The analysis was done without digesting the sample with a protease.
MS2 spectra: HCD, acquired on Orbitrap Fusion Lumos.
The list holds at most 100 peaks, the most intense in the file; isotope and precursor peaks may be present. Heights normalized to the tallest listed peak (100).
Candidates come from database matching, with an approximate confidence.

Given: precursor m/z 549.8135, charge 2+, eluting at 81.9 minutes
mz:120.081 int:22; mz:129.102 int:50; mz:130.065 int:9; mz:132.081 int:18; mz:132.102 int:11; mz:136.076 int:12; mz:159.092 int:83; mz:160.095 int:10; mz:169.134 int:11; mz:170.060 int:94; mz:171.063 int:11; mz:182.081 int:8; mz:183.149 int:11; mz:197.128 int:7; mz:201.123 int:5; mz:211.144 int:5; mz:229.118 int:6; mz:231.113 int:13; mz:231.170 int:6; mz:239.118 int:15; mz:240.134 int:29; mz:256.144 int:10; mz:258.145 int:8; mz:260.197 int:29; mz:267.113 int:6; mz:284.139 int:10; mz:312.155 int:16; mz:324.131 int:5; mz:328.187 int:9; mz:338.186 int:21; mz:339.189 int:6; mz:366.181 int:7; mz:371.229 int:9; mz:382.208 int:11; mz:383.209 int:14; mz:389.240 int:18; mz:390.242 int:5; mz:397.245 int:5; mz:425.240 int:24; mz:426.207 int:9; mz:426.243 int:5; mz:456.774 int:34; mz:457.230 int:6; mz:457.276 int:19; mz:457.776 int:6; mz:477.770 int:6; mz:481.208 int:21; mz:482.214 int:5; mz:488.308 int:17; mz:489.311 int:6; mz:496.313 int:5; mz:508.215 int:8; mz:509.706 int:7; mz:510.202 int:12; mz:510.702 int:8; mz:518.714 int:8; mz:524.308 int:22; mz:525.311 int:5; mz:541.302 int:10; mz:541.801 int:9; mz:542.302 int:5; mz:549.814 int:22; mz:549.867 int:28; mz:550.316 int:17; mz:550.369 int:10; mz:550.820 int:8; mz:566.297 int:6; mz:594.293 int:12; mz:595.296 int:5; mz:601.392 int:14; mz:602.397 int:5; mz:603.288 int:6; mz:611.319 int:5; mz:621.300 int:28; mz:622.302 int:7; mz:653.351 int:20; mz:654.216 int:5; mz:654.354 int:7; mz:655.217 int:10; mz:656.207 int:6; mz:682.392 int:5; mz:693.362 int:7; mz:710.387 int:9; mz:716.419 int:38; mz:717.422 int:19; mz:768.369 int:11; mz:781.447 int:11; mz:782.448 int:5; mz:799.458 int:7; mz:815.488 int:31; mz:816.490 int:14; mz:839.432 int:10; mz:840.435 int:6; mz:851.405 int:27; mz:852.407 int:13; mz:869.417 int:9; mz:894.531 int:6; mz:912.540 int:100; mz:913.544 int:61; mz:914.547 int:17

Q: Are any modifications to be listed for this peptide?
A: No reportable modification.

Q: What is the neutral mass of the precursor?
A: Using (m/z − 1.00728) × 2, the mass is 1097.612 Da.

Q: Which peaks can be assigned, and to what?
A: 132.102 y1+; 260.197 y2+; 389.240 y3+; 488.308 y4+; 601.392 y5+; 716.419 y6+; 815.488 y7+; 912.540 y8+; 456.774 y8++; 284.139 b2+; 383.209 b3+; 611.319 b5+; 710.387 b6+; 839.432 b7+; 371.229 y3-H2O+; 894.531 y8-H2O+; 256.144 a2+; 682.392 a6+; 541.302 prec-NH3++; 549.814 prec++; 312.155 int. PVD; 328.187 int. VDL; 425.240 int. PVDL; 457.230 int. DLVE; 524.308 int. PVDLV; 653.351 int. PVDLVE; 159.092 imm. W; 160.095 imm. W 13C; 390.242 y3+ 13C; 426.243 int. PVDL 13C; 457.276 y8++ 13C; 457.776 y8++ 13C2; 489.311 y4+ 13C; 525.311 int. PVDLV 13C; 541.801 prec-NH3++ 13C; 542.302 prec-NH3++ 13C2; 550.316 prec++ 13C; 550.820 prec++ 13C2; 602.397 y5+ 13C; 654.354 int. PVDLVE 13C; 717.422 y6+ 13C; 816.490 y7+ 13C; 840.435 b7+ 13C; 913.544 y8+ 13C; 914.547 y8+ 13C2

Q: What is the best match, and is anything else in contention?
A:
  WPVDLVEKL (confidence 99%)
Likely co-fragmented peptide: HADPSIFTVL, charge 2, m/z 550.29; its peaks: 231.170 y2+; 324.131 b3+; 508.215 b5+; 621.300 b6+; 768.369 b7+; 869.417 b8+